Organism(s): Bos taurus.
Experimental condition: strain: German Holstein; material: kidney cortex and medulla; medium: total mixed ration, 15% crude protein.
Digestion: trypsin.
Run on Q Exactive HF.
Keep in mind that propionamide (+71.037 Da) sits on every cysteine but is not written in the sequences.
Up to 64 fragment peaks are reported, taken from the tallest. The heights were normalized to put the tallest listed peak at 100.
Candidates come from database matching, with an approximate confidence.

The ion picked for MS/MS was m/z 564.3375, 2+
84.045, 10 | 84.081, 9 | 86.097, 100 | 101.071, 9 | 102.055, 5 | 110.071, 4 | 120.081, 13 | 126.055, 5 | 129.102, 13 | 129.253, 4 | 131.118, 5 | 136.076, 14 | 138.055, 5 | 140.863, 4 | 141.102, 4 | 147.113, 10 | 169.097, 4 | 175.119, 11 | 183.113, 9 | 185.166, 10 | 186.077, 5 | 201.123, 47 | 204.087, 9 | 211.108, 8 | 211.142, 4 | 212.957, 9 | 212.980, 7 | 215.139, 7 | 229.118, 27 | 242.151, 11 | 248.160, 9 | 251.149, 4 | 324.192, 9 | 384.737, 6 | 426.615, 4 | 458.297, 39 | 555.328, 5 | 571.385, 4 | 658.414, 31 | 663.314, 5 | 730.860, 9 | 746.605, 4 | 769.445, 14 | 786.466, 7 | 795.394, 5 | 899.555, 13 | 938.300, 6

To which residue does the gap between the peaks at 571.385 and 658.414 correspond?
The separation is 87.029, consistent with serine (S) at residue mass 87.032.

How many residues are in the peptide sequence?
10 residues long.

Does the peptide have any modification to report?
No, there is none to report.

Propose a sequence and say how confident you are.
EVLQSLPLTK
Certainty: 0.99

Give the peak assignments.
y_1: 147.113
y_2: 248.160
y_4: 458.297
y_5: 571.385
y_6: 658.414
y_7: 786.466
y_8: 899.555
b_2: 229.118
y_1-H2O: 129.102
y_7-NH3: 769.445
y_7-H2O++: 384.737
b_2-H2O: 211.108
b_3-H2O: 324.192
a_1: 102.055
a_2: 201.123
prec-H2O++: 555.328
int(LP): 211.142
int(LT): 215.139
int(LQ): 242.151
immonium E-H2O: 84.045
immonium K-NH3: 84.081
immonium L/I: 86.097
immonium Q: 101.071

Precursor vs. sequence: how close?
By calculation the m/z is 564.3372, which means an error of +0.6 ppm.